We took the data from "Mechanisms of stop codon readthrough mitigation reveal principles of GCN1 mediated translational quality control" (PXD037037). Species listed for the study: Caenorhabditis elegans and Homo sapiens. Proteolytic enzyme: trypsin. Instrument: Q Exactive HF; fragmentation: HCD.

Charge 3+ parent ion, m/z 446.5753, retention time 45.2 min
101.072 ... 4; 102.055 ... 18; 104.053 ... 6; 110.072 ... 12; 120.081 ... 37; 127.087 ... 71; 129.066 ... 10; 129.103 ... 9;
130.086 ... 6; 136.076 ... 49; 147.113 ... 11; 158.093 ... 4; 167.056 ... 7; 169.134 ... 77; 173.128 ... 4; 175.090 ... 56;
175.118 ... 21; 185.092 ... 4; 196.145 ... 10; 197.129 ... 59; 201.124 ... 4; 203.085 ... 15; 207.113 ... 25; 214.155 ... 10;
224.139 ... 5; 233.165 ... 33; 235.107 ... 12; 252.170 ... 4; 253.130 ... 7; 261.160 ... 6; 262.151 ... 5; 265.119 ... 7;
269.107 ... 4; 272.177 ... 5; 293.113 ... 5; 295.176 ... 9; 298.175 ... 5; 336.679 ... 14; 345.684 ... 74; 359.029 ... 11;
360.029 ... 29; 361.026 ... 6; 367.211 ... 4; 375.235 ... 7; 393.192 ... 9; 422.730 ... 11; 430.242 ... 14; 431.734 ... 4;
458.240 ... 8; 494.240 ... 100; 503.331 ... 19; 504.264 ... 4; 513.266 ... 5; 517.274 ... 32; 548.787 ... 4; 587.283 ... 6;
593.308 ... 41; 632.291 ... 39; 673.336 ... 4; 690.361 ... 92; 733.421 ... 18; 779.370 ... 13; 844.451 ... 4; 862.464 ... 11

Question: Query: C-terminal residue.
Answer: Lysine, K.

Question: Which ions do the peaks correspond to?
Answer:
136.076: imm(Y)
503.331: y4
733.421: y6
102.055: imm(E)
422.730: y7-H2O^2
862.464: y7
147.113: y1
214.155: a2
129.103: y1-H2O
295.176: b3-H2O
458.240: b4-H2O
587.283: b5-H2O
130.086: y1-NH3
513.266: y8^2
224.139: b2-H2O
367.211: y6^2
504.264: y8-H2O^2
101.072: a1
548.787: y9^2
431.734: y7^2
252.170: y4^2
844.451: y7-H2O

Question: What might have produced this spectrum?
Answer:
1) QIAYETESLRK (prob. 99%)

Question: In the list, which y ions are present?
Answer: y1, y4, y6, y7, y8 and y9.

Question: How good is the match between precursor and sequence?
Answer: The theoretical value, m/z 446.5735, yields a relative error of +4.0 ppm.

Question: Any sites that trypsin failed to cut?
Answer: Missed after R10; count 1.

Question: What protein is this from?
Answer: Nematode cuticle collagen N-terminal domain-containing protein (col-160, Q20921, Caenorhabditis elegans), residues 8 to 18; the same sequence is also encoded elsewhere (other genes: 1).